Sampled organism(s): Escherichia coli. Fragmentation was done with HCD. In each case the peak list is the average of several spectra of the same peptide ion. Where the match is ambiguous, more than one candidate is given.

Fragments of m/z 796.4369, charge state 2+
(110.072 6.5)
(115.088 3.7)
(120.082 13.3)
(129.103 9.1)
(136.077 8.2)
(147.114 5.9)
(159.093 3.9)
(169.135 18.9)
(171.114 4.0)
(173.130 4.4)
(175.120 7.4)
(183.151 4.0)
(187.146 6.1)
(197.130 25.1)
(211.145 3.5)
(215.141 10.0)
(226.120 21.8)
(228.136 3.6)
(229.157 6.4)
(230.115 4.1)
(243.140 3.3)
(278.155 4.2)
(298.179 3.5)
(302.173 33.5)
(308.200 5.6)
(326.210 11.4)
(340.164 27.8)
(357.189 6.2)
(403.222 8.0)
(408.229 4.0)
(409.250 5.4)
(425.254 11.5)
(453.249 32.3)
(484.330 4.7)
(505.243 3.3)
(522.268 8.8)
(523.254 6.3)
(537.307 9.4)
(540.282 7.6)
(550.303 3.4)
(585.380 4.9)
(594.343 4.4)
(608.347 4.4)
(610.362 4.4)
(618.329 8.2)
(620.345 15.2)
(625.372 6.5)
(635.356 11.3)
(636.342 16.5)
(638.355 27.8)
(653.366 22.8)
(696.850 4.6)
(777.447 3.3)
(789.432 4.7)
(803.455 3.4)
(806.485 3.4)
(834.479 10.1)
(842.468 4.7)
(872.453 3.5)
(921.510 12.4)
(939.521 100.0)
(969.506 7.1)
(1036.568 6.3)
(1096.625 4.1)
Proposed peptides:
1. DGRFIVTPPLFAMK: 90%
PTMs: none | Elemental formula: C75H118N18O18S | Calculated mass: 1590.8592 Da | Intensity explained: 7% | Backbone bonds with an ion: 4 of 13 | From protein: Chaperone protein FimC (fimC, P31697) | Protein positions: 81-94 | Order not fixed by the main ion series: D1-T7, P8-L10, F11-A12
Identified fragments:
- immonium F, 120.082
- y1-H2O, 129.103
- y1, 147.114
- y2, 278.155
- b7, 789.432
- y7, 803.455
- b10, 1096.625